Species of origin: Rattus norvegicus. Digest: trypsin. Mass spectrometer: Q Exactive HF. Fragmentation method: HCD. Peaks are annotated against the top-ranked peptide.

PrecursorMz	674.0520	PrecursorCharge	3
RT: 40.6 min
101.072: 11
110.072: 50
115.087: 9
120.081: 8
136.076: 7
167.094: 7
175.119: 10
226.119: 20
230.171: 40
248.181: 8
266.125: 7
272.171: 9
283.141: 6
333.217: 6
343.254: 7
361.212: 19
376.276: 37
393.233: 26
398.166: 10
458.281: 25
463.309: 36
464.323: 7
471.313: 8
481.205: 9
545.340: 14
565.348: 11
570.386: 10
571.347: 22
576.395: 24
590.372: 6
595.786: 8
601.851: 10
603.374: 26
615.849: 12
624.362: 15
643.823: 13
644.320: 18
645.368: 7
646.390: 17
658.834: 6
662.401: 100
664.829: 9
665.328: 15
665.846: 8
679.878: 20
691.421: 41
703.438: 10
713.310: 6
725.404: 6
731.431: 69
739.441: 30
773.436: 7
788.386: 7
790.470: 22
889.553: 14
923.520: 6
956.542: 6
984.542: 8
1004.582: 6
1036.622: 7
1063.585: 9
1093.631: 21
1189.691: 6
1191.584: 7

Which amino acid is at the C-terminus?
Arginine, R.

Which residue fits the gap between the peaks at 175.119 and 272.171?
A gap of 97.052 fits proline (P), residue mass 97.053.

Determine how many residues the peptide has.
The peptide is 17 residues long.

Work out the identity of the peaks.
101.07: immonium Q, 110.07: immonium H, 175.12: y1, 230.17: tag ion, 272.17: y2, 333.22: a1, 361.21: b1, 565.35: y5, 571.35: b3, 615.85: b10^2, 645.37: y6-17, 662.40: y6, 679.88: b11^2, 725.40: y14^2, 739.44: b5, 773.44: y7-17, 923.52: b7, 984.54: y9, 1093.63: b9

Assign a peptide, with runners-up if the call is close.
(tmt)-MPLPAPSLGHQPPPVPR
Probability correct: 99%

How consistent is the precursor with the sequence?
From the calculated m/z, 674.0503, an error of +2.5 ppm follows.

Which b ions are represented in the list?
b1, b3, b5, b7, b9, b10 and b11.